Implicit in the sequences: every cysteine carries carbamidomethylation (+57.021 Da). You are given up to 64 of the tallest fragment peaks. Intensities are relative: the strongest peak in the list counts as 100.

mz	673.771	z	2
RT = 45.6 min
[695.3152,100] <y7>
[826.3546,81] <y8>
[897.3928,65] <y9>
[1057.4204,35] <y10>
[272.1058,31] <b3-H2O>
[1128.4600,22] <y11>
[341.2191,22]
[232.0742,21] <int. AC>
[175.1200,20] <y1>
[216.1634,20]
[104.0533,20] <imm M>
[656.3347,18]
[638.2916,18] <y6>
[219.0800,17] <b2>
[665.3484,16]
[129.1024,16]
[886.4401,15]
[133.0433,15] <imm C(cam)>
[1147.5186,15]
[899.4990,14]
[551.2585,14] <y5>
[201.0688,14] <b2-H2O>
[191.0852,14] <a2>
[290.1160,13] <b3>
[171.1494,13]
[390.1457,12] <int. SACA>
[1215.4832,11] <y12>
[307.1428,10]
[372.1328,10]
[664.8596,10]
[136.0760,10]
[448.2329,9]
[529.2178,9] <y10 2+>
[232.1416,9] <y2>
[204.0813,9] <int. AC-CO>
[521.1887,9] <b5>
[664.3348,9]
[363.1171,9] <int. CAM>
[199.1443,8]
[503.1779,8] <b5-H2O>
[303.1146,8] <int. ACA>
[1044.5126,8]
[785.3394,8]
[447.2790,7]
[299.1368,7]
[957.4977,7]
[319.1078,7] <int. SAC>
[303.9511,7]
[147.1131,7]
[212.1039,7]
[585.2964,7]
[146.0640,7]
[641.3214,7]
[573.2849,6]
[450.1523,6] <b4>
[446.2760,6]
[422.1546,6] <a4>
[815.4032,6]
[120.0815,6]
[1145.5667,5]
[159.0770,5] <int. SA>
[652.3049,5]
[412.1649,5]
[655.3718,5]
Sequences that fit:
* MSACAMGSSTMGR (99%)
Modifications: only the fixed ones | Theoretical neutral mass: 1345.5247 Da | Intensity explained: 64% | Cleavages seen: 10 of 12 | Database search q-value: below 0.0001 | Protein: Lamina-associated polypeptide 2, isoforms alpha/zeta (Tmpo, Q61033) | Observed mass: 1345.527 Da
Likely also present: TTTSAAMVHCLR/2 at m/z 674.33, with y3 448.2329, y4 585.2964, y6 815.4032, y7 886.4401, y9 1044.5126

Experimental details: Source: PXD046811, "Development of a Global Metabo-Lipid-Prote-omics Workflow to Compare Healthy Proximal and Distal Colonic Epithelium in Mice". Organism: Mus musculus. The sample: genotype: wild type; health: healthy. The peptides result from digestion with trypsin. Note that the data were acquired on Q Exactive HF-X with HCD fragmentation.